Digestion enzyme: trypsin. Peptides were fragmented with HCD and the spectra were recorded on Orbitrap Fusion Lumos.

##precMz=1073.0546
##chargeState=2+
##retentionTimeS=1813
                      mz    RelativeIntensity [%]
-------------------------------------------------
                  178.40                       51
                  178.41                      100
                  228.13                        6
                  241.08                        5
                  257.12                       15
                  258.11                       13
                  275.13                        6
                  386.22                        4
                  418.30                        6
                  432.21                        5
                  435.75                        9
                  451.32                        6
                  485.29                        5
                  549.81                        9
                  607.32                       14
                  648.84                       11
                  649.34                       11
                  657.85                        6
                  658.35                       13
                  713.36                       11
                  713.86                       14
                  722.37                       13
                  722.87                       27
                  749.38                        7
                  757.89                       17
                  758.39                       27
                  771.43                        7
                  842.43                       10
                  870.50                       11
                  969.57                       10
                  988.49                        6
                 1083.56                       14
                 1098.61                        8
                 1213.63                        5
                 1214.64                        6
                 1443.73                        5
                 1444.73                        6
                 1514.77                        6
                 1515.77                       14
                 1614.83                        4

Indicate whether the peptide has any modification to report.
Yes, it bears a TMTpro tag on the N-terminus.

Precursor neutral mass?
Neutral mass = 2 × (m/z − 1.00728) = 2144.095 Da.

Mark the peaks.
275.13	y2 +QQ
418.30	b1 +[TMTpro]-I
771.43	b4 +HSE
870.50	b5 +V
969.57	b6 +V
1098.61	b7 +E
1213.63	b8 +D
607.32	b8++
657.85	b9++ +T
1443.73	b10 +E
722.37	b10++
1514.77	b11 +A
757.89	b11++
257.12	y2-H2O
258.11	y2-NH3
648.84	b9-H2O++
713.36	b10-H2O++
649.34	b9-H2O++ iso1
713.86	b10-H2O++ iso1
758.39	b11++ iso1
1214.64	b8 iso1
1444.73	b10 iso1

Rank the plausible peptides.
[TMTpro]-IHSEVVEDTEAVSAVQQ
Assignment confidence: 0.99